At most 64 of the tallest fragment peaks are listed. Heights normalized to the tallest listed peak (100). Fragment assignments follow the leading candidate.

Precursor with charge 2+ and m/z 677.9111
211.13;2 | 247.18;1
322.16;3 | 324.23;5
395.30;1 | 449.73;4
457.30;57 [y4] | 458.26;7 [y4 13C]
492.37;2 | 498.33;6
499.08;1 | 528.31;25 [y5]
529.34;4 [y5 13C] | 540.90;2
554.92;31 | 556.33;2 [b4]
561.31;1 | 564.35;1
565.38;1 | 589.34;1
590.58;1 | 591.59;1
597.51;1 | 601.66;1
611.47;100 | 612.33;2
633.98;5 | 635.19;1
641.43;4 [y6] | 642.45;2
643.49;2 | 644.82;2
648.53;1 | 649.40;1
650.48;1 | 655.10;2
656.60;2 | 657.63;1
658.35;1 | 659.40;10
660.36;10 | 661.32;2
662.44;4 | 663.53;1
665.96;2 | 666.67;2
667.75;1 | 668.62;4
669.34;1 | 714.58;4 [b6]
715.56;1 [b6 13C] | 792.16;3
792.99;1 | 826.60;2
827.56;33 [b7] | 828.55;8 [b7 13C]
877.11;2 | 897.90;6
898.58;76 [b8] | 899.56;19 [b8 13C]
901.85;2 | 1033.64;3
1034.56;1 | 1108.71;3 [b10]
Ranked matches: {"[TMT6plex]-AAIASAIAPLLD": "99%"}
Modified residues: a TMT 6/10/11-plex tag on the N-terminus
Elemental formula: C59[13C]4H108N13[15N]O18
Theoretical neutral mass: 1353.8071 Da
Neutral mass: 1353.808 Da

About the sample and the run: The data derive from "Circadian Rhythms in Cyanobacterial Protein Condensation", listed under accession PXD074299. Species: Synechococcus elongatus PCC 7942 = FACHB-805. Protease: trypsin. Note that the data were acquired on Orbitrap Fusion Lumos with CID fragmentation. Expect fragment mass errors of up to 0.5 m/z.